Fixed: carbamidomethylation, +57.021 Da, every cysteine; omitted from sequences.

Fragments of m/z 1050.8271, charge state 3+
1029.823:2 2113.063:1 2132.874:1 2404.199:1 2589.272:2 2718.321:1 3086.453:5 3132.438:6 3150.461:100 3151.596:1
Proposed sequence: GPM(ox)MEGQQYELQCDVHNVAPVQYLTVK
Match probability: 0.30
Other candidates: GPMM(ox)EGQQYELQCDVHNVAPVQYLTVK, 0.30
Fragment matches (best match): 2113.063 (y18) | 2404.199 (y20) | 2589.272 (y22) | 2718.321 (y23) | 2132.874 (b18) | 3150.461 (precursor)

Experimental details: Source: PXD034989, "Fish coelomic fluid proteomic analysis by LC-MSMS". Cleavage enzyme: trypsin. Acquisition was done on timsTOF Pro.